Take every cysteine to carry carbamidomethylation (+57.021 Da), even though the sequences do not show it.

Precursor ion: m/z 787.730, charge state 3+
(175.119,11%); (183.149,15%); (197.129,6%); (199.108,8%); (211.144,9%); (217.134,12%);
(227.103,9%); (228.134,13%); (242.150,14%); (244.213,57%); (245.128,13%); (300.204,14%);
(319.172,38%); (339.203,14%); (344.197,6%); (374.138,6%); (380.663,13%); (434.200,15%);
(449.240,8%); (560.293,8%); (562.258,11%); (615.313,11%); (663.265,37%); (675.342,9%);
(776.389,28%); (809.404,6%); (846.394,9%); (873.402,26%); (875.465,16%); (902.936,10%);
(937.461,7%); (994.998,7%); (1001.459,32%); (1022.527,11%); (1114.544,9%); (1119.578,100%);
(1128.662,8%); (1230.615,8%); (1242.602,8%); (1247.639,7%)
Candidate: KM[Oxidation]EEEPIQIQPFVTLQN[Deamidated]GSR
Confidence: confident
Next best: none
Explained intensity: 79%
Bond coverage: 14 of 19
From protein: Uncharacterized protein (EHI_049680, C4LUG9)
Protein positions: 810-829
Order not shown by the fragments: K1-E5, G18-S19
Identified fragments:
y1 175.119
int PI-CO 183.149
int EP-CO 199.108
int PI 211.144
int PF-CO 217.134
int EP 227.103
int IQ 242.150
int PF 245.128
y3 319.172
int PIQ 339.203
int PFV 344.197
b6++ 380.663
y4 434.200
y10++ 560.293
y5 562.258
y11-H2O++ 615.313
b5 663.265
y6 675.342
y7 776.389
b7-CH4SO 809.404
b7 873.402
y8 875.465
b8-CH4SO 937.461
b8 1001.459
y9 1022.527
b9 1114.544
y10 1119.578
y11-NH3 1230.615
b10 1242.602
y11 1247.639

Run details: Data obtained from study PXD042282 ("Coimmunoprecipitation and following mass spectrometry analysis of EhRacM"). In terms of species, the sample is from Entamoeba histolytica HM-1:IMSS. Experimental condition: strain: HM-1:IMSS; material: trophozoites; genotype: empty vector (pEhEx-HA mock); treatment: DSP crosslinking; medium: BIS medium; extract: anti-HA co-immunoprecipitation eluate. Digestion: trypsin. Tandem mass spectra were obtained on Orbitrap Fusion Lumos.